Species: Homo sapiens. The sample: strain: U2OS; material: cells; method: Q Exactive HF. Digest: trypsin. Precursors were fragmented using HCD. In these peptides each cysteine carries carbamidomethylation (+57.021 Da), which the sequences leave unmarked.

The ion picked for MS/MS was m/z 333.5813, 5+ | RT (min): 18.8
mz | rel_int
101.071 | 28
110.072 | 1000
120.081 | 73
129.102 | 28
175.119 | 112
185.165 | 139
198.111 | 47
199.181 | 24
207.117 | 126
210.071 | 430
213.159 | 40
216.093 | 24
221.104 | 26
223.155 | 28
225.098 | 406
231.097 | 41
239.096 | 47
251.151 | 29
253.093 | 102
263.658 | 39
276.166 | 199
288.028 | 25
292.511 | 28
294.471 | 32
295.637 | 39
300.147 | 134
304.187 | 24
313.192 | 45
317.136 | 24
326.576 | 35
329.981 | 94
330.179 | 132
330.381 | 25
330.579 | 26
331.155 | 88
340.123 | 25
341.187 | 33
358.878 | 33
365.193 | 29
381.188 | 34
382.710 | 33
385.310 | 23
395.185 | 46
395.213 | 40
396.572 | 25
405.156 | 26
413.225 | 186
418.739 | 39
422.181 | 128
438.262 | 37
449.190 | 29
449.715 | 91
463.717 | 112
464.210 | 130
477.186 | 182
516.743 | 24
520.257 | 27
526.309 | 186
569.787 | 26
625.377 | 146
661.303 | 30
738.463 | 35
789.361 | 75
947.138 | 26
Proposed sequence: HDSHLAQHIVIHTR (99%)
Formula: C72H114N26O20
Bond coverage: 12 of 13
Organism: Homo sapiens
Fragment assignments:
110.072  H immonium
225.098  a2
276.166  y2
526.309  y4
413.225  y3
477.186  b4
625.377  y5
185.165  internal IV-CO
330.179  prec-NH3 5+
207.117  y3 2+
463.717  b8 2+
175.119  y1
253.093  b2
329.981  prec-H2O 5+
331.155  b6 2+
789.361  b7
198.111  y3-H2O 2+
239.096  b4 2+
395.185  b7 2+
313.192  y5 2+
395.213  y3-H2O
213.159  internal IV
263.658  y4 2+
295.637  b5 2+
438.262  y7 2+
738.463  y6
358.878  y9 3+
661.303  b6
251.151  internal HL
449.190  a4
292.511  y7 3+
101.071  Q immonium
223.155  internal HL-CO
520.257  b9 2+
569.787  b10 2+
330.579  prec-NH3 5+ iso2
221.104  b6 3+
330.381  prec-NH3 5+ iso1
340.123  b3
396.572  y10 3+
304.187  y5-H2O 2+